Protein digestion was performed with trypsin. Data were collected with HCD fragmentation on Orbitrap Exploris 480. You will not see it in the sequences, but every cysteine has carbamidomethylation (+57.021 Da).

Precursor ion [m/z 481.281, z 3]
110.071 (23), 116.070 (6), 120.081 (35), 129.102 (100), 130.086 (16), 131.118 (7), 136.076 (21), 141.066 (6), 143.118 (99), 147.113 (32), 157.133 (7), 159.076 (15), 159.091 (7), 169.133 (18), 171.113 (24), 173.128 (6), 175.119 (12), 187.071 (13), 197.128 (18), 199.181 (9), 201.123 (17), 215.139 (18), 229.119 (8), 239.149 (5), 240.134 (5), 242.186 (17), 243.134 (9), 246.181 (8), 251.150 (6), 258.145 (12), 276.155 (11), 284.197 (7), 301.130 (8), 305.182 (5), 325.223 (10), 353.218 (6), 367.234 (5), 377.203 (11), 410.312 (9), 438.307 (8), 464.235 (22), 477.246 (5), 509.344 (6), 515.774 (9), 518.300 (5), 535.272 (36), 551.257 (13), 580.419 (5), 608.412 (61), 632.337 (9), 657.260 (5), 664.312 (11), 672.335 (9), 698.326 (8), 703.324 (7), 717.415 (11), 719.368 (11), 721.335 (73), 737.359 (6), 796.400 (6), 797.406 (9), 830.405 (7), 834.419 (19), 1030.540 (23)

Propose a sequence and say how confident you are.
GILKPVIGEASTEK
Estimated probability: 99%

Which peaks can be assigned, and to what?
129.102 (y1-H2O), 130.086 (y1-NH3), 141.066 (int. AS-H2O), 143.118 (a2), 147.113 (y1), 159.076 (int. AS), 169.133 (int. PV-CO), 171.113 (b2), 187.071 (int. GE), 197.128 (int. PV), 242.186 (int. LK), 258.145 (y2-H2O), 276.155 (y2), 284.197 (b3), 325.223 (int. KPV), 367.234 (int. PVIG), 377.203 (y3), 438.307 (int. LKPV), 464.235 (y4), 509.344 (b5), 515.774 (y10++), 535.272 (y5), 580.419 (a6), 608.412 (b6), 664.312 (y6), 703.324 (y7-H2O), 721.335 (y7), 834.419 (y8), 1030.540 (y10)

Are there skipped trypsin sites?
No missed sites.

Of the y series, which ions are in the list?
y1, y2, y3, y4, y5, y6, y7, y8 and y10.

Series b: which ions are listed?
b2, b3, b5 and b6.